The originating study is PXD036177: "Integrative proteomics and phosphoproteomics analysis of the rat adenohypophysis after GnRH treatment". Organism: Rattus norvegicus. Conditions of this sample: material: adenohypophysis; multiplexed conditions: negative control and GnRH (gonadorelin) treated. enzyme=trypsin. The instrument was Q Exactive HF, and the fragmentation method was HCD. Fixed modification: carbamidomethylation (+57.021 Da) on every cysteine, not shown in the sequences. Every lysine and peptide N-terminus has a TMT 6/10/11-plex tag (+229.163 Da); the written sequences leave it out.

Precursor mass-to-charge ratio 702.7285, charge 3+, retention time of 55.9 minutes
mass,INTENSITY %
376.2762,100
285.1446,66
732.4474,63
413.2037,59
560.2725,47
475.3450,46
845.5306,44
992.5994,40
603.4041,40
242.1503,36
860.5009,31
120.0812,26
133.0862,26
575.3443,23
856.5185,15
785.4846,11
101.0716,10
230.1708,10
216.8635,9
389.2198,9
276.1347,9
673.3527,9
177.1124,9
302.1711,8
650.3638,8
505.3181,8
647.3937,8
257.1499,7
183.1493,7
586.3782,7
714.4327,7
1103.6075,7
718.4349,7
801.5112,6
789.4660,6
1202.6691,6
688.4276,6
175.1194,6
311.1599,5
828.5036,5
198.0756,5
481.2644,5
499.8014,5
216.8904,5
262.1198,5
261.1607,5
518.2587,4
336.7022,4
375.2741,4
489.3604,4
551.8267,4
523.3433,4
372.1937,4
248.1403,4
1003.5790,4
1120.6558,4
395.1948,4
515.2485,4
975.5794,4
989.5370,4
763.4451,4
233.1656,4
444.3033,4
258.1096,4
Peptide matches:
1. ITMPIAFNEPLSFLQR: good
PTMs: only the fixed ones
Molecular formula: C95[13C]4H157N22[15N]O25S
Matched intensity: 16%
Cleavages seen: 10 of 15
From protein: Oxysterol-binding protein (Osbpl2, A6KMB6)
Organism: Rattus norvegicus
Order not shown by the fragments: I1-T2, P4-I5, S12-Q15
Marked peaks: 101.07 = Imm-Q, 120.08 = Imm-F, 175.12 = y1, 230.17 = intact tag, 444.30 = b2, 575.34 = b3, 650.36 = y5, 763.45 = y6, 785.48 = b5, 856.52 = b6, 860.50 = y7, 989.54 = y8, 1003.58 = b7
Probable co-eluting peptide: MLTLLGSAADIAAAAEK (3+), giving 376.28 = y1, 505.32 = y2, 647.39 = y4, 688.43 = b4, 718.43 = y5, 789.47 = y6, 801.51 = b5, 1202.67 = b10